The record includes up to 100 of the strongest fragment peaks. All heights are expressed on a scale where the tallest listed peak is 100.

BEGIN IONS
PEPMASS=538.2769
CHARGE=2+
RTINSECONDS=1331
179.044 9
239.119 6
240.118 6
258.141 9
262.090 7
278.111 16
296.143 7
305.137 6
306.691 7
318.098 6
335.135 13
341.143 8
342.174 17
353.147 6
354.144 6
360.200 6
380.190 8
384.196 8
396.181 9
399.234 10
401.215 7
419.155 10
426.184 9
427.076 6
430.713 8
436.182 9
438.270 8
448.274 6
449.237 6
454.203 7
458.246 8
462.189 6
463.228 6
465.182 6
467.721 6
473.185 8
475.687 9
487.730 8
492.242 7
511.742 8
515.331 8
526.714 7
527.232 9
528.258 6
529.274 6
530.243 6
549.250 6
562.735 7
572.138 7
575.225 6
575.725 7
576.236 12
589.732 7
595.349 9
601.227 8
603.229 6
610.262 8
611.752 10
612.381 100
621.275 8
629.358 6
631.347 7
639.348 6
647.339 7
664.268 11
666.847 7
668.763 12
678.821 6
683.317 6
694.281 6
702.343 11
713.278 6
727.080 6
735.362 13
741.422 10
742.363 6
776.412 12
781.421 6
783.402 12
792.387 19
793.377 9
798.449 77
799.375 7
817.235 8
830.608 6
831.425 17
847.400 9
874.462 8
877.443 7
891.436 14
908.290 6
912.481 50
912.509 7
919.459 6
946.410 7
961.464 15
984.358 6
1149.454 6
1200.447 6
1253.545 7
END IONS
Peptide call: YNGEPVQIR
Certainty: confident
PTMs: none
Theoretical neutral mass: 1074.5458 Da
Precursor mass error: -6.1 ppm
Explained intensity: 32%
Backbone bonds with an ion: 5 of 8
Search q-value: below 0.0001
Protein match: Villin-1 (VIL1, P09327)
Organism: Homo sapiens
Measured neutral mass: 1074.539 Da
Order not fixed by the main ion series: V6-R9
Marked peaks: 612.381 y5+ | 798.449 y7+ | 912.481 y8+ | 278.111 b2+ | 335.135 b3+ | 741.422 y6+ | 399.234 y3-NH3+ | 595.349 y5-NH3+ | 438.270 int. PVQI | 515.331 y4+ | 306.691 y5++ | 781.421 y7-NH3+ | 529.274 precursor-H2O++

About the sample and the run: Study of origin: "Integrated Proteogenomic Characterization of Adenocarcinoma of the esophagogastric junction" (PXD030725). The sample was taken from Homo sapiens. Experimental condition: material: esophagogastric junction tissue. Enzyme used for proteolysis: trypsin. Acquisition was done on autoflex.